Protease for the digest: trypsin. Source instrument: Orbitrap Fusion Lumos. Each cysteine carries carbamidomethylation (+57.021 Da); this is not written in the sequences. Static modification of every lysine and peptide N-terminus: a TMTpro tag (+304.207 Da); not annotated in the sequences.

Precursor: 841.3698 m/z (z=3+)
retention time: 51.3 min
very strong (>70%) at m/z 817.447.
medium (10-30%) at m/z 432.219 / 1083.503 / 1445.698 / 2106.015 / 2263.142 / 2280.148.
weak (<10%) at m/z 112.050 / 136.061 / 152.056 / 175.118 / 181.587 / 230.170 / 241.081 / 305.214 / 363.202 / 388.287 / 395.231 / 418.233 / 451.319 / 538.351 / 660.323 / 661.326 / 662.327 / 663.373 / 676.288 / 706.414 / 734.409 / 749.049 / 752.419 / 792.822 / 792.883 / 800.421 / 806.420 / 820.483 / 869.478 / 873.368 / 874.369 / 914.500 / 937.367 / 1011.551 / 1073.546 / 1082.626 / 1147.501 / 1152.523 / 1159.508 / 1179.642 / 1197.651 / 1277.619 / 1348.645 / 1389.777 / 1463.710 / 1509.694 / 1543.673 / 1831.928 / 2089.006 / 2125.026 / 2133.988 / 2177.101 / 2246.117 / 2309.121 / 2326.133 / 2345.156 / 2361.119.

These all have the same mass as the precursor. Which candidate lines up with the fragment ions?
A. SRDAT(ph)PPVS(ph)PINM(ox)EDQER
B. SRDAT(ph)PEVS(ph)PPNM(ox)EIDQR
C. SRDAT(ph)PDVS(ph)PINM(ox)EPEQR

A, peptide SRDAT(ph)PPVS(ph)PINM(ox)EDQER. Compare the matched b and y ions: 7 for A, 4 for B and 4 for C.

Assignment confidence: 99%
Fragment ions: 175.118 y1; 305.214 cleaved tag; 432.219 y3; 663.373 b3; 676.288 y5; 706.414 a4; 734.409 b4; 817.447 b5-98; 873.368 y7-64; 914.500 b6-98; 937.367 y7; 1011.551 b7-98; 1083.503 y9-64; 1147.501 y9; 1277.619 b9-98; 1509.694 y13-98; 1543.673 y13-64